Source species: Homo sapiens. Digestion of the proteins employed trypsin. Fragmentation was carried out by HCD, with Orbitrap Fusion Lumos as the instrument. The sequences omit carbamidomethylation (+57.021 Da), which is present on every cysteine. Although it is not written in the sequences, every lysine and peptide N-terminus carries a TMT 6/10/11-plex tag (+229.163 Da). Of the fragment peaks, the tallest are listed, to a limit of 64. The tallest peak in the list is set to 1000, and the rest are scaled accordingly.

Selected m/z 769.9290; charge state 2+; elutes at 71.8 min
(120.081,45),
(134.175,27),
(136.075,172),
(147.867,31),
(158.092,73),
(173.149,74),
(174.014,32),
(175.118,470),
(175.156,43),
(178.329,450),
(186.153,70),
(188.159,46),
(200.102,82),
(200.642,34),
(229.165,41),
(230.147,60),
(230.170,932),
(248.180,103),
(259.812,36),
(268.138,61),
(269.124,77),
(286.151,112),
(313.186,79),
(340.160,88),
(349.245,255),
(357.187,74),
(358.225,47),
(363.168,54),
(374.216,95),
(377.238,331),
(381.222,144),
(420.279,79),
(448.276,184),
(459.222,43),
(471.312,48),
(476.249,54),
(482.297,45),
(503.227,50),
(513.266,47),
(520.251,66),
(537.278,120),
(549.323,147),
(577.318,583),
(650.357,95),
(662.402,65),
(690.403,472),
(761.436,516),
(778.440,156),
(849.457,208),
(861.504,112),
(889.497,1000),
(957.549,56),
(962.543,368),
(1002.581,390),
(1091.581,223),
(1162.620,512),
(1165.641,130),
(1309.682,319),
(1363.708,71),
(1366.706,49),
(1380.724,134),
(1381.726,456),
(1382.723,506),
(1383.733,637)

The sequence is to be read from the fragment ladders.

For precursor m/z 769.9290 and charge 2+: neutral mass 1537.843 Da.

The y ladder begins at 19.018 (water plus a proton) and is read from the C-terminus:
y1 175.118: +156.100 = R
y3 374.216: +199.098 = a gap that fits A + Q (order open)
y4 537.278: +163.062 = Y
y5 650.357: +113.079 = L/I
y7 849.457: +199.100 = a gap that fits A + Q (order open)
y8 962.543: +113.086 = L/I
y9 1091.581: +129.038 = E
y10 1162.620: +71.039 = A
Subtracting the last y ion from MH+: 376.23 = F with the terminal +229.16

With a proton (1.007) as the starting point, the b ladder from the N-terminus reads:
b1 377.238: +376.231 = F with the terminal +229.16
b2 448.276: +71.038 = A
b3 577.318: +129.042 = E
b4 690.403: +113.085 = L/I
b5 761.436: +71.033 = A
b6 889.497: +128.061 = Q
b7 1002.581: +113.084 = L/I
b8 1165.641: +163.060 = Y
From the last b ion up to MH+ less water: 355.20 = an unread stretch

Combined: FAELAQLY[gap 199.098]R. These steps give only the mass of each gap. Leu and Ile weigh the same, so both are written L.

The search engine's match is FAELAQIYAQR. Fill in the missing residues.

199.098 = AQ (calculated 199.096)
Its calculated mass is 1537.846 Da, and the precursor gives 1537.843.

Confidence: 99%
Assigned peaks: 889.497 (b6), 230.170 (tag ion), 577.318 (b3), 761.436 (b5), 1162.620 (y10), 690.403 (b4), 175.118 (y1), 1002.581 (b7), 962.543 (y8), 377.238 (b1), 349.245 (a1), 1091.581 (y9), 849.457 (y7), 448.276 (b2), 136.075 (imm Y), 549.323 (a3), 1165.641 (b8), 537.278 (y4), 286.151 (y2-NH3), 861.504 (a6), 650.357 (y5), 374.216 (y3), 200.102 (internal AQ), 313.186 (internal LAQ), 420.279 (a2), 357.187 (y3-NH3), 158.092 (y1-NH3), 520.251 (y4-NH3), 363.168 (internal YAQ), 476.249 (internal AQIY), 120.081 (imm F)